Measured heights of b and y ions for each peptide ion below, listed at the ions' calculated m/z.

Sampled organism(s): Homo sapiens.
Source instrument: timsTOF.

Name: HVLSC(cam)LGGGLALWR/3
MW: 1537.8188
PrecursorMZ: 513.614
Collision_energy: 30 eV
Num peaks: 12
350.219 54 b3+
474.282 31 y3+
545.319 63 y4+
597.281 100 b5+
658.404 18 y5+
710.365 57 b6+
715.425 16 y6+
767.387 32 b7+
772.446 73 y7+
824.408 37 b8+
829.468 34 y8+
881.430 25 b9+

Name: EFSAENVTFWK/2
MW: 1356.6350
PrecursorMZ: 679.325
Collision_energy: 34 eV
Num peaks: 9
333.192 100 y2+
364.150 29 b3+
480.261 91 y3+
581.308 81 y4+
680.377 42 y5+
794.420 72 y6+
923.462 33 y7+
994.499 42 y8+
1081.531 28 y9+

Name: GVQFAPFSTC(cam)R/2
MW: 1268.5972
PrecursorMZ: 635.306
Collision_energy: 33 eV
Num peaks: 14
285.156 17 b3+
335.150 11 y2+
432.224 13 b4+
436.197 9 y3+
503.261 13 b5+
523.229 32 y4+
600.314 16 b6+
670.298 8 y5+
747.382 6 b7+
767.350 100 y6+
838.388 34 y7+
985.456 14 y8+
1095.493 4 b10+
1113.515 4 y9+

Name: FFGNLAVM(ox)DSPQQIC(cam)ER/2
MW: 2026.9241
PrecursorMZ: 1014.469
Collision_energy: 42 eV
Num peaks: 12
464.192 89 y3+
466.208 93 b4+
577.276 69 y4+
579.293 92 b5+
650.330 100 b6+
705.335 25 y5+
930.446 41 y7+
1017.478 64 y8+
1098.492 39 b10+
1279.541 71 y10+
1378.609 86 y11+
1449.646 49 y12+

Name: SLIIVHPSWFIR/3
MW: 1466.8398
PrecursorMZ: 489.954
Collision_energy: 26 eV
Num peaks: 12
403.221 91 y6++
427.292 54 b4+
471.751 45 y7++
521.285 91 y8++
577.827 63 y9++
621.351 21 y4+
634.369 85 y10++
690.911 41 y11++
708.383 38 y5+
805.436 100 y6+
942.494 21 y7+
1041.563 21 y8+